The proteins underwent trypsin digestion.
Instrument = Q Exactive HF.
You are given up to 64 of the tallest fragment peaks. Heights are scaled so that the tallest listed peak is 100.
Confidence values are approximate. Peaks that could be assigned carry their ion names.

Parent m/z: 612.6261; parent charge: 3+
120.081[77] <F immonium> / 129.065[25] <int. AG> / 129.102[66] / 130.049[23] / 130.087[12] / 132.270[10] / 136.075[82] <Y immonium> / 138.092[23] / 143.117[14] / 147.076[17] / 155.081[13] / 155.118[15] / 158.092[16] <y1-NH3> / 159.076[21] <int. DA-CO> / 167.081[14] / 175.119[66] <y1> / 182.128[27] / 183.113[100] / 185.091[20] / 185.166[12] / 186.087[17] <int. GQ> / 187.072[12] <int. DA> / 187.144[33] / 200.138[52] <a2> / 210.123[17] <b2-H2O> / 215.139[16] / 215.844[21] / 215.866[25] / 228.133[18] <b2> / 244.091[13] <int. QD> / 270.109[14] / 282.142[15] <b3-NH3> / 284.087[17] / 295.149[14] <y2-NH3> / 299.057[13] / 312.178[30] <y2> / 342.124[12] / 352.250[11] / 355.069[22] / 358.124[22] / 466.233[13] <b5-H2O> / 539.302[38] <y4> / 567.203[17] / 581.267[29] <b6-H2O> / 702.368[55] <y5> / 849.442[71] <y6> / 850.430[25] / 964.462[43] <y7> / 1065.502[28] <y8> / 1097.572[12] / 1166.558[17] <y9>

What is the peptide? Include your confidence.
QVAGQDATTDFYNLHR [very high, 99%]

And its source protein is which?
Isovaleryl-CoA dehydrogenase, mitochondrial (IFM53868_03238, A0ABQ1AH03, Aspergillus udagawae), residues 46 to 61; it is shared, with other genes numbering 5.

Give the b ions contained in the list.
b2.

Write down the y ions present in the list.
y1, y2, y4, y5, y6, y7, y8 and y9.